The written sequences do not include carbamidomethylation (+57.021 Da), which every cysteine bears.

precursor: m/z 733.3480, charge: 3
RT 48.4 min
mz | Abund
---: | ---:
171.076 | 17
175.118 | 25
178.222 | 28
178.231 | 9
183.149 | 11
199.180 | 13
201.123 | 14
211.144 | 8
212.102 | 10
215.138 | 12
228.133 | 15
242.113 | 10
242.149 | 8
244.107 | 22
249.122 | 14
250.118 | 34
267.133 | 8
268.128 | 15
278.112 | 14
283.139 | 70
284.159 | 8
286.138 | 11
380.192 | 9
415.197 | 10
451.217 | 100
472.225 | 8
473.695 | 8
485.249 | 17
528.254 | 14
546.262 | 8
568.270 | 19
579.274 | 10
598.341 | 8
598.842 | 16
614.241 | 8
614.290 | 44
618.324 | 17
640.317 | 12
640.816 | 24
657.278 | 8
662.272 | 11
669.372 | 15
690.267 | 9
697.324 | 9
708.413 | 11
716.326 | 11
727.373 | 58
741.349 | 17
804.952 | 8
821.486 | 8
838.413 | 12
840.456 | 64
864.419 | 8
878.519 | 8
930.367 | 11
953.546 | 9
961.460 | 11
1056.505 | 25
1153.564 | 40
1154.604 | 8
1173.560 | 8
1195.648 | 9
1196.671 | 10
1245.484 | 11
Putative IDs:
1. NYNSAHDQNSNLLIEYFR [near certain]
Chemical formula: C96H140N28O32
Monoisotopic mass: 2197.0188 Da
Precursor mass error: +1.5 ppm
Matched intensity: 27%
Backbone bonds with an ion: 9 of 17
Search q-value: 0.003
Protein: Protein-glutamine gamma-glutamyltransferase 2 (TGM2, P21980)
Location: 300-317
Protein's organism: Homo sapiens
Measured neutral mass: 2197.022 Da
Peptide ends: one end was not made by the enzyme
Identified fragments: 175.118: y_1, 250.118: a_2, 278.112: b_2, 485.249: y_3, 614.241: b_11-H2O(2+), 614.290: y_4, 727.373: y_5, 840.456: y_6, 930.367: b_8, 953.546: y_7, 1154.604: y_9, 1245.484: b_11

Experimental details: In terms of species, the sample is from Homo sapiens. The protease here was trypsin. The measurements used Orbitrap Fusion Lumos as the mass spectrometer and HCD for fragmentation.